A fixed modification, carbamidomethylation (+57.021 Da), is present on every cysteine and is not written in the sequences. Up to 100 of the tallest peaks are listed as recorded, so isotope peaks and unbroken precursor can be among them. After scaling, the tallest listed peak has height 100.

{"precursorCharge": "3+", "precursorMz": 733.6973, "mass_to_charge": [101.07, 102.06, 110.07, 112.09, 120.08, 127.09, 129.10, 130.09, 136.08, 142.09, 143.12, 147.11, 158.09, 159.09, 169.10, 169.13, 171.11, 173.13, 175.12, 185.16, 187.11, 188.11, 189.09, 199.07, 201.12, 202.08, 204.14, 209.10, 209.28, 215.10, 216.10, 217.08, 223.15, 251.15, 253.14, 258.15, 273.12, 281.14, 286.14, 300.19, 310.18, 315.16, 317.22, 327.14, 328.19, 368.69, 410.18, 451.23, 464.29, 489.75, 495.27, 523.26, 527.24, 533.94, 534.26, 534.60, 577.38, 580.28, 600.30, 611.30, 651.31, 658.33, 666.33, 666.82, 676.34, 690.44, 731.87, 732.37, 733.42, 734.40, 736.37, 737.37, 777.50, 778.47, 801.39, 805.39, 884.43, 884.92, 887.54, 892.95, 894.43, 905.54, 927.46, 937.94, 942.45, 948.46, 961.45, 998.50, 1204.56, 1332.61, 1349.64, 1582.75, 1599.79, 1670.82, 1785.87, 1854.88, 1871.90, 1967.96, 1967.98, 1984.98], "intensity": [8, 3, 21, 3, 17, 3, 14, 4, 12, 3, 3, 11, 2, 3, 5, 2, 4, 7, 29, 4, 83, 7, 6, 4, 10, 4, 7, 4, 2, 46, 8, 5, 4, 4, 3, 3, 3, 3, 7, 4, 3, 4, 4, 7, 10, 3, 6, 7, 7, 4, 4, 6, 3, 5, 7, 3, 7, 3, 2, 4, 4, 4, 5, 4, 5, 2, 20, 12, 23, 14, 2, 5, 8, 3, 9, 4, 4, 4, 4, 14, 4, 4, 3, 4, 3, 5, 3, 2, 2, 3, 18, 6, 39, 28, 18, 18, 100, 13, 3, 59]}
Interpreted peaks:
175.12: y1 +R
451.23: y3 +FE
580.28: y4 +E
736.37: y5 +R
368.69: y5(2+)
1349.64: y10
731.87: y11(2+) +I
1599.79: y12 +H
1670.82: y13 +A
892.95: y14(2+) +N
1871.90: y15 +S
1984.98: y16 +L
215.10: b2 +DV
328.19: b3 +L
600.30: b6 +SNA
737.37: b7 +H
489.75: b9(2+) +IQ
611.30: b11(2+) +NE
948.46: b16(2+)
158.09: y1-NH3
1332.61: y10-NH3
666.33: y10-H2O(2+)
666.82: y10-NH3(2+)
1582.75: y12-NH3
884.43: y14-NH3(2+)
1854.88: y15-NH3
927.46: y15-H2O(2+)
1967.96: y16-NH3
310.18: b3-H2O
1204.56: b11-NH3
801.39: b14-H2O(2+)
187.11: a2
300.19: a3
173.13: int(LS-CO)
201.12: int(LS)
202.08: int(SN)
209.10: int(AH)
223.15: int(HI-CO)
251.15: int(HI)
273.12: int(SNA)
410.18: int(SNAH)
101.07: imm(Q)
102.06: imm(E)
110.07: imm(H)
112.09: imm(R-NH3)
120.08: imm(F)
188.11: a2 isotope
Putative IDs:
1. DVLSNAHIQNELEREFER: 99%
Modified residues: none
Chemical formula: C93H147N29O33
Mass error: -0.7 ppm
Matched intensity: 69%
Protein's organism: Rattus norvegicus
Precursor neutral mass: 2198.070 Da
Order taken from the database: D1-V2, N10-E11, L12-E13

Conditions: Organism(s): Rattus norvegicus. The protease used was trypsin. Acquired on Q Exactive HF-X. Fragments with a clear isotope pattern were recalculated as singly charged ions.